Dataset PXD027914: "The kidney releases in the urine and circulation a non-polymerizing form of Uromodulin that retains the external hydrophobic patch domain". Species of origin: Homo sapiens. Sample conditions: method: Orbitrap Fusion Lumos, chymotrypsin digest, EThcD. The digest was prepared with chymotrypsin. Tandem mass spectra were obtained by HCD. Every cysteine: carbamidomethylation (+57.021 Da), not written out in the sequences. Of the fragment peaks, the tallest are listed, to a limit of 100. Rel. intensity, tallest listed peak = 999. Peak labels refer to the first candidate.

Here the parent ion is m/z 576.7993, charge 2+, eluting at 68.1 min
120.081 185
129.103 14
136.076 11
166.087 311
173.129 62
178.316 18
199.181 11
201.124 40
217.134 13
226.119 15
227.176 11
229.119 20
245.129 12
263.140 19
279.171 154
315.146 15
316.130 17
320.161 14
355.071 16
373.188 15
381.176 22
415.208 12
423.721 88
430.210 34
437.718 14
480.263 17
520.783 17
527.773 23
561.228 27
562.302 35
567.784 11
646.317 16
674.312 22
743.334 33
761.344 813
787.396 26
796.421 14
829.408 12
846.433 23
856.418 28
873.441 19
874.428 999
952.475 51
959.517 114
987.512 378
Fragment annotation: 874.43 = b8; 761.34 = b7; 987.51 = b9; 166.09 = y1; 120.08 = imm(F); 279.17 = y2; 959.52 = a9; 173.13 = a2; 952.48 = y8; 201.12 = b2; 743.33 = b7-H2O; 856.42 = b8-H2O; 846.43 = a8; 381.18 = b7 2+; 229.12 = int. DI; 646.32 = b6; 315.15 = b6-NH3 2+; 437.72 = b8 2+; 199.18 = int. IL-CO; 227.18 = int. IL
Interpretation: SISRDSDILF (confidence 0.99)
Mods: none; Precursor error: +1.6 ppm; Intensity explained: 86%; Bonds covered: 5 of 9; Measured neutral mass: 1151.584 Da